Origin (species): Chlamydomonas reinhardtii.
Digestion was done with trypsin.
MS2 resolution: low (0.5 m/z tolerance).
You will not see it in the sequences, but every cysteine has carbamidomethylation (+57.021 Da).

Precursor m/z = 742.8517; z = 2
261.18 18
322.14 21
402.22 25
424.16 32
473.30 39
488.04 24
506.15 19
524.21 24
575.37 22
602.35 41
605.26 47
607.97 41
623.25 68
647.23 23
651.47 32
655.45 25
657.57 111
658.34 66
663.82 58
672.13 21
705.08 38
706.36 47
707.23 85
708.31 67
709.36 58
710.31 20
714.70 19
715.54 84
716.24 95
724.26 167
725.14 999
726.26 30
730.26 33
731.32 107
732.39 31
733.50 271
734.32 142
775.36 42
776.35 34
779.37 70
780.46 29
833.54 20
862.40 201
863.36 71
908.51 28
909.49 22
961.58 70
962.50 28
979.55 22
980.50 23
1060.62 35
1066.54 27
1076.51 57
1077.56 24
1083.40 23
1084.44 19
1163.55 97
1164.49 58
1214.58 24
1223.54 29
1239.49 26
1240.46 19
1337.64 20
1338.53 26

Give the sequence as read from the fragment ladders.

The neutral mass calculated from the precursor m/z 742.8517 and charge 2+ is 1483.689 Da.

From the C-terminus, the y series, with water plus one proton (19.018) as its origin:
y? 402.22: +383.20 = a gap, not read here
y? 473.30: +71.08 = A
y? 602.35: +129.05 = E
y? 731.32: +128.97 = E
y? 862.40: +131.08 = M
y? 961.58: +99.18 = V
y? 1076.51: +114.93 = D
y? 1163.55: +87.04 = S
Step from the final y ion to the whole peptide (MH+): 321.15 = a gap, not read here

Stepping through the b ions from the N-terminus, beginning from a proton (1.007):
b? 322.14: +321.13 = a gap, not read here
b? 524.21: +202.07 = a gap that fits A + M, or D + S, or T + T (order open)
b? 623.25: +99.04 = V
b? 1083.40: +460.15 = a gap, not read here
b? 1239.49: +156.09 = a gap that fits R, or G + V (order open)
b? 1338.53: +99.04 = V
Delta mass, final b ion to full peptide (MH+ minus water): 128.16 = K/Q

Putting the steps together: <321.13>SDVMEEA<156.09>V(K/Q). This is not a full sequence.

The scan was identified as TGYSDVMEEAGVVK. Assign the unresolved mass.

Gap 321.13 -> TGY (321.132)
Gap 156.09 -> GV (156.090)
The whole peptide comes to 1483.686 Da, against 1483.689 measured.

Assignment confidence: almost certain, 99%
Peak labels: y4 (402.22) | y5 (473.30) | y6 (602.35) | y7 (731.32) | y8 (862.40) | y9 (961.58) | y10 (1076.51) | y11 (1163.55) | y12^2+ (663.82) | b3 (322.14) | b5 (524.21) | b6 (623.25) | b10 (1083.40) | b12 (1239.49) | b13 (1338.53) | b5-H2O (506.15) | b6-H2O (605.26) | prec-H2O^2+ (733.50) | y7 isotope (732.39) | y8 isotope (863.36) | y9 isotope (962.50) | y10 isotope (1077.56) | b10 isotope (1084.44) | y11 isotope (1164.49) | b12 isotope (1240.46)